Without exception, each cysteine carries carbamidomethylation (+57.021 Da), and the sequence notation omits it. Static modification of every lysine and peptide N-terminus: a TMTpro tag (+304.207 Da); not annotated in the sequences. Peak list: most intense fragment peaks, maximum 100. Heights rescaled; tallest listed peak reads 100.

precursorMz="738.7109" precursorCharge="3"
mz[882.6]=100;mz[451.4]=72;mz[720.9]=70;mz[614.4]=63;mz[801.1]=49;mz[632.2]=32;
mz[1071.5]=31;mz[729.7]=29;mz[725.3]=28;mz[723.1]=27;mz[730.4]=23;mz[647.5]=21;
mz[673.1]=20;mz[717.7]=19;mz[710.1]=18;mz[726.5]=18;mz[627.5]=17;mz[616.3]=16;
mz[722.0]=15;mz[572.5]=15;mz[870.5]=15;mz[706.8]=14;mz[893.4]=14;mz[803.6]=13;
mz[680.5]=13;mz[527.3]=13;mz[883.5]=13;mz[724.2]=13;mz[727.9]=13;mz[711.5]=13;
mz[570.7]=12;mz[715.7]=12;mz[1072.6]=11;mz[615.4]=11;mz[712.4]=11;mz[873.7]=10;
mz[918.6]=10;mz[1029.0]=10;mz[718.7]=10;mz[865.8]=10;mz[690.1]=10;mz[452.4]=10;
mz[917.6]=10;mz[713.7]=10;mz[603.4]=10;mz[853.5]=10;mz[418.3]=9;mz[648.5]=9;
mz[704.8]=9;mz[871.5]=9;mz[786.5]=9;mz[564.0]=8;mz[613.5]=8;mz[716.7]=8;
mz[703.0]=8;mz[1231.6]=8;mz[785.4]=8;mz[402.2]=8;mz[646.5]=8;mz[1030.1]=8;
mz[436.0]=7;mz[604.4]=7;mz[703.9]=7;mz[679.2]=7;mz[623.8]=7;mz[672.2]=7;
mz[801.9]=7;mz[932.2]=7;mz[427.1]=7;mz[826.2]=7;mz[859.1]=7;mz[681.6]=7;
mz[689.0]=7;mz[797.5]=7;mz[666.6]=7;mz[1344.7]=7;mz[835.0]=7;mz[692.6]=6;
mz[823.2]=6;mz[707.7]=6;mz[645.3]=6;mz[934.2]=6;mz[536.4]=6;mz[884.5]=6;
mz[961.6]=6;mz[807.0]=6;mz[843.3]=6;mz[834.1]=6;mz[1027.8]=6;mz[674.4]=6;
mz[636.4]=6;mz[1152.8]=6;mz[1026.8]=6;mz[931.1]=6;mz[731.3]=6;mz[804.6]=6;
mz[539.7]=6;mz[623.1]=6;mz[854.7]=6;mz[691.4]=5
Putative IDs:
  QDYCSICLQQYK	99%
Mods: only the fixed ones | Formula: C84[13C]14H154N20[15N]4O29S2 | Precursor mass error: +0.1 ppm | Explained intensity: 33% | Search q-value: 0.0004 | Neutral mass: 2213.111 Da | Residues the ladder does not order: Q1-D2, C4-I6
Fragment annotation: y1 (451.4); y1 iso1 (452.4); b6++ (536.4); y6++ (572.5); y2 (614.4); y2 iso1 (615.4); b7++ (616.3); b3 (711.5); b10++ (801.1); y10++ (834.1); b4-H2O or y4-NH3 (853.5); y4 (870.5); b11++ (882.6); b6 (1071.5); b6 iso1 (1072.6); b7 (1231.6); b8 (1344.7)

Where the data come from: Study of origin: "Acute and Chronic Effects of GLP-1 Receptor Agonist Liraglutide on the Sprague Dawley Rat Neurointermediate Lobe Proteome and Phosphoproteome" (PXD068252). Sample source (organism): Rattus norvegicus. Recorded for this sample: material: neurointermediate lobe of pituitary; strain: Sprague Dawley; fraction: 10. For digestion, trypsin was used. Run on Orbitrap Fusion Lumos, fragmented with CID. MS2 resolution: low (0.5 m/z tolerance).